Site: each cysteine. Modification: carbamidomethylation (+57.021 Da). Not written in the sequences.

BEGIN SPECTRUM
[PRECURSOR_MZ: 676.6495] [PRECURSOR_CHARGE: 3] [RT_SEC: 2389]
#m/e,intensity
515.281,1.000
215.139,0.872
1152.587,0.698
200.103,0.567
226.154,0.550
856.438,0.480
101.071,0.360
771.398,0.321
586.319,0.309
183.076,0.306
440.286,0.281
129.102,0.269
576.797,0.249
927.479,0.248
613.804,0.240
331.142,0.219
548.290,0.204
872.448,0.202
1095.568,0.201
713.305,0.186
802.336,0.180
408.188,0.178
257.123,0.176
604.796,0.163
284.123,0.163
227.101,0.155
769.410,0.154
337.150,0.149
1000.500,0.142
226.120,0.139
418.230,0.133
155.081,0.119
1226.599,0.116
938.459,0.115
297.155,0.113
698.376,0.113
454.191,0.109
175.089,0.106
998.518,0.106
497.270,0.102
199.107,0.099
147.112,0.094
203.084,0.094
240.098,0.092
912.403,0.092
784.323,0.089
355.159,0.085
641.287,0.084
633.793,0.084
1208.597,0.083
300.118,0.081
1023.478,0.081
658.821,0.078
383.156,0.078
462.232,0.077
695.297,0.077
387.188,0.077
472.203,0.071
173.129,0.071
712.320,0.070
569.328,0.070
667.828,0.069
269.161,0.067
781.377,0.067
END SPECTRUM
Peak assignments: y1 = 147.112, y4 = 418.230, y5 = 515.281, y6 = 586.319, y8 = 771.398, y9 = 872.448, y11 = 1000.500, y13 = 1226.599, y13^2 = 613.804, b2 = 203.084, b3 = 331.142, b8 = 802.336, y1-H2O = 129.102, y5-H2O = 497.270, y13-H2O = 1208.597, y13-H2O^2 = 604.796, b8-H2O = 784.323, a2 = 175.089, internal-GQA = 257.123, internal-PEG = 284.123, internal-AQP = 297.155, internal-PDS = 300.118, internal-APEG = 355.159, internal-PDSTA = 472.203, Imm-Q = 101.071
Rank 1: MAQPDSTAPEGATGQAPPSSK
Posterior probability: 99%
Formula: C83H134N24O33S
Calculated mass: 2026.9266 Da
Precursor error: +0.0 ppm
Taxon: Homo sapiens
Neutral mass: 2026.927 Da
Order not shown by the fragments: M1-A2, P4-A8, P9-E10, G11-A12, G14-Q15, P18-S20

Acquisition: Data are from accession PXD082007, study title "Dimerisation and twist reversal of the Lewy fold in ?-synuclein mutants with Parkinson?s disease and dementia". Source organism: Homo sapiens. Recorded for this sample: material: brain; extract: sarkosyl-insoluble fraction; method: label-free LC-MS/MS, Q Exactive Plus. Enzyme used for proteolysis: trypsin. The method of fragmentation was HCD.